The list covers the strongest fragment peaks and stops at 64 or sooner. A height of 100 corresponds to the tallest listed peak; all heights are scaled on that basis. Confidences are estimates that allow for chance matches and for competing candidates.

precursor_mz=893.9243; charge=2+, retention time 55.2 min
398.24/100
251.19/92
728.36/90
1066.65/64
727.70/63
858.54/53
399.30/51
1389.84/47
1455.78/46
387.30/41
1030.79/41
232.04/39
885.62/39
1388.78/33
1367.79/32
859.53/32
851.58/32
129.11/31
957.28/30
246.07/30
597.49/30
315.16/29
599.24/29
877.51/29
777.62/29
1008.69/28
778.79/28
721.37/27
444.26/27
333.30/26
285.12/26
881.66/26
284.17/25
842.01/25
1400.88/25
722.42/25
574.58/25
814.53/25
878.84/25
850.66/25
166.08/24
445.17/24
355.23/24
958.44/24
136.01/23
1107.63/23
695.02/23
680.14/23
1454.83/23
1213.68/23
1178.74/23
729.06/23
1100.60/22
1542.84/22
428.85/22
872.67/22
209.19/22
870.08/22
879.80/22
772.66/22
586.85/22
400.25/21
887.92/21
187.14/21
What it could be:
- (carb)-GMTPGEAEIHFLENAK - speculative
Peak labels:
398.24/100 = ?
251.19/92 = ?
728.36/90 = y13++ or b13++
1066.65/64 = b10
727.70/63 = ?
858.54/53 = y7
399.30/51 = ?
1389.84/47 = ?
1455.78/46 = b13
387.30/41 = ?
1030.79/41 = ?
232.04/39 = b2
885.62/39 = ?
1388.78/33 = ?
1367.79/32 = ?
859.53/32 = y7 iso1
851.58/32 = ?
129.11/31 = y1-H2O
957.28/30 = ?
246.07/30 = ?
597.49/30 = ?
315.16/29 = b3-H2O or y3-NH3
599.24/29 = ?
877.51/29 = ?
777.62/29 = ?
1008.69/28 = ?
778.79/28 = ?
721.37/27 = y6
444.26/27 = y4-NH3
333.30/26 = b3
285.12/26 = ?
881.66/26 = ?
284.17/25 = ?
842.01/25 = ?
1400.88/25 = ?
722.42/25 = ?
574.58/25 = y5
814.53/25 = ?
878.84/25 = ?
850.66/25 = ?
166.08/24 = ?
445.17/24 = ?
355.23/24 = ?
958.44/24 = ?
136.01/23 = ?
1107.63/23 = ?
695.02/23 = ?
680.14/23 = ?
1454.83/23 = y13
1213.68/23 = b11
1178.74/23 = ?
729.06/23 = ?
1100.60/22 = y9
1542.84/22 = ?
428.85/22 = ?
872.67/22 = ?
209.19/22 = ?
870.08/22 = ?
879.80/22 = ?
772.66/22 = ?
586.85/22 = ?
400.25/21 = ?
887.92/21 = ?
187.14/21 = ?

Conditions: The sample material stems from Mus musculus. The sample was digested using trypsin. Instrument: Orbitrap Fusion ETD (fragmentation by HCD). Low-resolution MS/MS; allow 0.5 m/z on fragment masses.